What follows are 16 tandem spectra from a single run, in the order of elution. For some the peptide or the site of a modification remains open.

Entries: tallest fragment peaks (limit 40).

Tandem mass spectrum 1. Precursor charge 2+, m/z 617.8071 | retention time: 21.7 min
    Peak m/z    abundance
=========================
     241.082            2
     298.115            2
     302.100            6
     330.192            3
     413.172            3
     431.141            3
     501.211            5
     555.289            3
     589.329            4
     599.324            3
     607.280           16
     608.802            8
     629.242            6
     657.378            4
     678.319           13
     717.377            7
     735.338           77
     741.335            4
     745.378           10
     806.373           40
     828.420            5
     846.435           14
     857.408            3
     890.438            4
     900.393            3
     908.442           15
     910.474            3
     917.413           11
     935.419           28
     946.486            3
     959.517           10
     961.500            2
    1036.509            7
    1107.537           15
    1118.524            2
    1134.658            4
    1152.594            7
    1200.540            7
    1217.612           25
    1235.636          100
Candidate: QM[Oxidation]IEQLQNSK
Probability: 0.90
Peak labels: 589.329 = y5 | 717.377 = y6 | 846.435 = y7 | 959.517 = y8 | 828.420 = y7-H2O | 501.211 = b4-NH3 | 608.802 = precursor-H2O++
Probable co-eluting peptide: DGEEAGAYDGPR [z=2] - 302.100 = b3 | 431.141 = b4 | 607.280 = y5 | 678.319 = y6 | 735.338 = y7 | 935.419 = y9

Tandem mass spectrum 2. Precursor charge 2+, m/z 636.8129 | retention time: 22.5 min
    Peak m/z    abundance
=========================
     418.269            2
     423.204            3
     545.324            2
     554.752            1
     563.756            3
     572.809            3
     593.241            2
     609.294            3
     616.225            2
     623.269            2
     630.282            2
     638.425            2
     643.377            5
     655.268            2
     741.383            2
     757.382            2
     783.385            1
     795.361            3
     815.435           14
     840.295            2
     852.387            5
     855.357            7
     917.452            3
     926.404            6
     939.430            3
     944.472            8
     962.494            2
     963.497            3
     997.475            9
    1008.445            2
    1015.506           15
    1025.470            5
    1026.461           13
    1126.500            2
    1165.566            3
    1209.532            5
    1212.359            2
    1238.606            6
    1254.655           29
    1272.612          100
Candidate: YFSERGDAVTK
Probability: 0.90
Peak labels: 418.269 = y4 | 962.494 = y9 | 855.357 = b7 | 926.404 = b8 | 1025.470 = b9 | 1126.500 = b10 | 563.756 = b10++ | 944.472 = y9-H2O | 1008.445 = b9-NH3 | 554.752 = b10-H2O++ | 997.475 = a9 | 963.497 = y9 M+1

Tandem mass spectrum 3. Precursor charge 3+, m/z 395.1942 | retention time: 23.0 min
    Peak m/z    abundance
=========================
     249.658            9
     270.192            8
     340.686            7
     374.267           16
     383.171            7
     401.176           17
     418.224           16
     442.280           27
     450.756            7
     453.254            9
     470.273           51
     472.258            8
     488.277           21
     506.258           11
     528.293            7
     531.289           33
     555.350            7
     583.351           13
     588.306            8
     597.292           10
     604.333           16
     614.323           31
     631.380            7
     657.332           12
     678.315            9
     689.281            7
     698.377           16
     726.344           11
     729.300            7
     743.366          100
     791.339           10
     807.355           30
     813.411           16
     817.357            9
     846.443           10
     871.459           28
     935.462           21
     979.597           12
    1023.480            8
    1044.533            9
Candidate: TFKEM[Oxidation]LQDR
Probability: 0.99
Peak labels: 531.289 = y4 | 678.315 = y5 | 807.355 = y6 | 935.462 = y7 | 506.258 = b4 | 401.176 = y3-NH3 | 614.323 = y5-CH4SO | 743.366 = y6-CH4SO | 871.459 = y7-CH4SO

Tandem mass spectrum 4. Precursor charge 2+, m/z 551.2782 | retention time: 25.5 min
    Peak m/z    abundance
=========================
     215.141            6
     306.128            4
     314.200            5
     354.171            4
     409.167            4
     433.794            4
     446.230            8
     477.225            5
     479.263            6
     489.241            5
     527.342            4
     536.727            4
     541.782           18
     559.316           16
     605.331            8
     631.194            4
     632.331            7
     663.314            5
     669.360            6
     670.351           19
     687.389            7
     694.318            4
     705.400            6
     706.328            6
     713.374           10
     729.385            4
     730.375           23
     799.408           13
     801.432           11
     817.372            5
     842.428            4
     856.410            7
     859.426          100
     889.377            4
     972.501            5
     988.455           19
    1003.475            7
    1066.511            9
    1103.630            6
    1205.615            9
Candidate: LEGDQISSPR
Probability: 0.99
Peak labels: 446.230 = y4 | 559.316 = y5 | 687.389 = y6 | 859.426 = y8 | 988.455 = y9 | 669.360 = y6-H2O | 670.351 = y6-NH3 | 215.141 = a2

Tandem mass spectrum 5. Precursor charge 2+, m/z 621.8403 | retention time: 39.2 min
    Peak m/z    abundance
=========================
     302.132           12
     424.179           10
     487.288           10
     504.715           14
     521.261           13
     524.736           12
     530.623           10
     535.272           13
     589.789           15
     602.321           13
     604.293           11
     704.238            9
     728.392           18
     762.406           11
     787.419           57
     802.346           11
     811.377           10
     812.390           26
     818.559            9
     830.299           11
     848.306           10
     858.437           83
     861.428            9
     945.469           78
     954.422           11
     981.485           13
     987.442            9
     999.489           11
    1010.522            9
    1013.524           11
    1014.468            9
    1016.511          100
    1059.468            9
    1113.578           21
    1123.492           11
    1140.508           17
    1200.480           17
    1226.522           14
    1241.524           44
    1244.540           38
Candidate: LLASAGQDNVVR
Probability: 0.90
Peak labels: 602.321 = y5 | 858.437 = y8 | 945.469 = y9 | 1016.511 = y10 | 999.489 = y10-NH3

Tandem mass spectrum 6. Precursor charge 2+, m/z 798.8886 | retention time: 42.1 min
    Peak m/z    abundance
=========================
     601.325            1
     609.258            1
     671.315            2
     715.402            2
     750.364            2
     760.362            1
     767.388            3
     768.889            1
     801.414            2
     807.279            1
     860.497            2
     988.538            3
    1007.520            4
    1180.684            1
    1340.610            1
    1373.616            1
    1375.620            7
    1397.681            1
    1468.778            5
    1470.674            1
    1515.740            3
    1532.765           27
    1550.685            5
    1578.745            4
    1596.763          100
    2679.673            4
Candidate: KM[Oxidation]M[Oxidation]ADEALGSGLVSR
Probability: 0.60
Peak labels: 988.538 = y10 | 601.325 = y6-NH3 | 1596.763 = precursor

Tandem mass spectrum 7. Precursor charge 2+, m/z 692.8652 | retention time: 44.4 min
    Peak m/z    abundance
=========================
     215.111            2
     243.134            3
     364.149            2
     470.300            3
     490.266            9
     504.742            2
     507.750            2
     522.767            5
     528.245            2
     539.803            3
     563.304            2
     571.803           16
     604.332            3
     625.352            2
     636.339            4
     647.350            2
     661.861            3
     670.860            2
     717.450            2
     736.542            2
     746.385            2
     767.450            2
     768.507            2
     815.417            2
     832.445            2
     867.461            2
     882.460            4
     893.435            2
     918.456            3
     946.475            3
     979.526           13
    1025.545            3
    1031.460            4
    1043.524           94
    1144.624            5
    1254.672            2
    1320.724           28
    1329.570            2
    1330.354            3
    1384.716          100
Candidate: LEVPDM[Oxidation]NIRGPK
Probability: 0.90
Peak labels: 946.475 = y8 | 1043.524 = y9 | 571.803 = y10++ | 243.134 = b2 | 767.450 = y7-CH4SO | 979.526 = y9-CH4SO | 539.803 = y10-CH4SO++

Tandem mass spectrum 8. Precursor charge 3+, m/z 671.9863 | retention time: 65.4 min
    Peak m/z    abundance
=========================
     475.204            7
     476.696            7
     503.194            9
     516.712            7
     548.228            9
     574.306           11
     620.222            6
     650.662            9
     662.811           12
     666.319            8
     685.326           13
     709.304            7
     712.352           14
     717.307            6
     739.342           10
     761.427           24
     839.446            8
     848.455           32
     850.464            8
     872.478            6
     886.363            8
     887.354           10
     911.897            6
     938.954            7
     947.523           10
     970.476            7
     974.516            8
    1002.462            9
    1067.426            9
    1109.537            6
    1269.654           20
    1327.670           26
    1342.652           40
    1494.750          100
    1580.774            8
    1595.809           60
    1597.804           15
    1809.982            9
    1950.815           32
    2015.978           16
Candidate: M[Oxidation]GDVTPEGTYVSPFKDVR
Probability: 0.90
Peak labels: 761.427 = y6 | 848.455 = y7 | 947.523 = y8 | 1494.750 = y13 | 1595.809 = y14 | 1067.426 = b10 | 886.363 = b9-H2O | 548.228 = PEGTY internal

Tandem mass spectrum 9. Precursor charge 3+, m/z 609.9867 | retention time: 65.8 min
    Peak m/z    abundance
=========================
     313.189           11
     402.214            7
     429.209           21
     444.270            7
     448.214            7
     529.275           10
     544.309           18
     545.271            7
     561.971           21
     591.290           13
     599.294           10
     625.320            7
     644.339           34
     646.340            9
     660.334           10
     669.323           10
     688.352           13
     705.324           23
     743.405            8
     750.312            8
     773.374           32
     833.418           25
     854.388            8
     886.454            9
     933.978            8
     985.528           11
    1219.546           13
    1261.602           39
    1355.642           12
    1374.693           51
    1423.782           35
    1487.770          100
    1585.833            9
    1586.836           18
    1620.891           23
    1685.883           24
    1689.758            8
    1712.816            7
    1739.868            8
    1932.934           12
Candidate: SGPVILADEIKNPAM[Oxidation]EK
Probability: 0.90
Peak labels: 591.290 = y5 | 705.324 = y6 | 833.418 = y7 | 1261.602 = y11 | 1374.693 = y12 | 1487.770 = y13 | 1586.836 = y14 | 561.971 = y15+++ | 529.275 = y9-H2O++ | 1423.782 = y13-CH4SO

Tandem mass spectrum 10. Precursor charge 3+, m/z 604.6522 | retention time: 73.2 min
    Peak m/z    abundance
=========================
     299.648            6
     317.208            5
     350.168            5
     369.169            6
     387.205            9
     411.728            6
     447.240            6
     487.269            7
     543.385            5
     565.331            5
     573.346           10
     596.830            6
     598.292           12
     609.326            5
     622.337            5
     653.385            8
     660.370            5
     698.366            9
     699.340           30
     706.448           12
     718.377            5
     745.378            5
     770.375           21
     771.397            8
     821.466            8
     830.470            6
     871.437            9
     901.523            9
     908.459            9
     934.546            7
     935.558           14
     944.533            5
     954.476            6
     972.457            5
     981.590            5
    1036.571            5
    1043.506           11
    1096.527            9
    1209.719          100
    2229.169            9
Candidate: VLSVAEVAATTATPDGGPR
Probability: 0.90
Peak labels: 598.292 = y6 | 299.648 = y6++ | 699.340 = y7 | 350.168 = y7++ | 770.375 = y8 | 871.437 = y9 | 972.457 = y10 | 1043.506 = y11 | 954.476 = y10-H2O | 1096.527 = y12-H2O

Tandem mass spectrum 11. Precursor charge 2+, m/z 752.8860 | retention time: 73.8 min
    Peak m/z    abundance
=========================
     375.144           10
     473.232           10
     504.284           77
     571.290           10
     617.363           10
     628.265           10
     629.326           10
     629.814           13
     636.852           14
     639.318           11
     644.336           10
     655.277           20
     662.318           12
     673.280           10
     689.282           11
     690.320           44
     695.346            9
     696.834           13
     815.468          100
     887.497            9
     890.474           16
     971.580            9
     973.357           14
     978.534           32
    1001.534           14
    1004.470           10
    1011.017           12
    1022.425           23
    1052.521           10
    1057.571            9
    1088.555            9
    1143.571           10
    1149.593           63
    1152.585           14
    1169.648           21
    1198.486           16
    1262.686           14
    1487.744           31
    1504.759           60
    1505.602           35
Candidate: NQLGNYPTLPLM[Oxidation]K
Probability: 0.99
Peak labels: 504.284 = y4 | 617.363 = y5 | 815.468 = y7 | 978.534 = y8 | 1149.593 = y10 | 1262.686 = y11 | 690.320 = b6

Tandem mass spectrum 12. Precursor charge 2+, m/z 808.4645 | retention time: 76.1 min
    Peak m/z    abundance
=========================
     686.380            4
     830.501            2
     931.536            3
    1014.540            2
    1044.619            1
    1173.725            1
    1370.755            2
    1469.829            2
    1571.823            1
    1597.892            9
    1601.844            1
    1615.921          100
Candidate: [Acetyl]-SLSNKLTLDKLDVK
Probability: 0.90
Peak labels: 830.501 = y7 | 931.536 = y8 | 1044.619 = y9 | 1014.540 = b9 | 1370.755 = b12 | 1469.829 = b13 | 1615.921 = precursor

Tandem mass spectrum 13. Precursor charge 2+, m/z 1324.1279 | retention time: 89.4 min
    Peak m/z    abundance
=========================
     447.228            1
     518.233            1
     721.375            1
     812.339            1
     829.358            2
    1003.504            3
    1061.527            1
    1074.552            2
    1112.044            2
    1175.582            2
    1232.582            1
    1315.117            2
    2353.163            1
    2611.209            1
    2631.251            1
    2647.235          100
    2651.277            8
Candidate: GANDQGASGALSSDLELPENPYSQVK
Probability: 0.60
Peak labels: 721.375 = y6 | 1061.527 = y9 | 829.358 = b10 | 1315.117 = precursor-H2O++ | 2647.235 = precursor

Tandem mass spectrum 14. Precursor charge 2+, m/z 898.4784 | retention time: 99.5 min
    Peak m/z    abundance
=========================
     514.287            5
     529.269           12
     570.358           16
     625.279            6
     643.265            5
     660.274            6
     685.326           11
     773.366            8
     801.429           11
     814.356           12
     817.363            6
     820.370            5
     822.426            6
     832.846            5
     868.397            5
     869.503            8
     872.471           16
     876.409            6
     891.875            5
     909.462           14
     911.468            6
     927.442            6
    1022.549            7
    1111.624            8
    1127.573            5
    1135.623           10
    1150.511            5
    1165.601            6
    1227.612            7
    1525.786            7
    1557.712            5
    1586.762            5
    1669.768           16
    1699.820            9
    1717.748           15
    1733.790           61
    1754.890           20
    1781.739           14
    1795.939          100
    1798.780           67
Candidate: [Gln->pyro-Glu]-QPFSIEEIEVAPPKTK
Probability: 0.90
Peak labels: 570.358 = y5 | 869.503 = y8 | 1111.624 = y10 | 814.356 = b7 | 927.442 = b8 | 1795.939 = precursor

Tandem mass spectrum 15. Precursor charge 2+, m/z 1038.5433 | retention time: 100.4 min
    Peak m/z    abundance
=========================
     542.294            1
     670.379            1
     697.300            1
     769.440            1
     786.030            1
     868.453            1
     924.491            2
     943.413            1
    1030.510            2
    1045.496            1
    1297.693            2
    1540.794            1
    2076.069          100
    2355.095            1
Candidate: VELEAKVDSLNDEINFLK
Probability: 0.60
Peak labels: 924.491 = y16++ | 670.379 = b6 | 769.440 = b7

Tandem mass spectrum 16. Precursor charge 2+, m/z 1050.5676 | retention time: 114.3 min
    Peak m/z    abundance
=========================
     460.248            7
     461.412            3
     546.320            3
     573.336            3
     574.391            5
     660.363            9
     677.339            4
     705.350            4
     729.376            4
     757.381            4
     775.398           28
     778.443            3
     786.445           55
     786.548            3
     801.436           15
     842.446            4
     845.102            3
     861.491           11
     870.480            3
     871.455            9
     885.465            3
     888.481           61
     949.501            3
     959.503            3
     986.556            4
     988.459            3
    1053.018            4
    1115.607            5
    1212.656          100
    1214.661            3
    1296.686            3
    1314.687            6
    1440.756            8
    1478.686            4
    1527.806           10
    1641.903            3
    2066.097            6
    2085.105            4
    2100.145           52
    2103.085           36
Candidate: IAQFLSDIPETVPLSTVNR
Probability: 0.90
Peak labels: 786.445 = y7 | 986.556 = y9 | 1115.607 = y10 | 1212.656 = y11 | 1440.756 = y13 | 1527.806 = y14 | 460.248 = b4 | 573.336 = b5 | 660.363 = b6 | 775.398 = b7 | 888.481 = b8 | 1314.687 = b12 | 885.465 = y16-H2O++ | 949.501 = y17-H2O++ | 757.381 = b7-H2O | 870.480 = b8-H2O | 871.455 = b8-NH3 | 1296.686 = b12-H2O

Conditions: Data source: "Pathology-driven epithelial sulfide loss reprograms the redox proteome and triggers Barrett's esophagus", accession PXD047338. The sample comes from Homo sapiens. Recorded for this sample: material: esophageal biopsy. Enzyme: trypsin. The spectra were recorded on timsTOF Pro 2.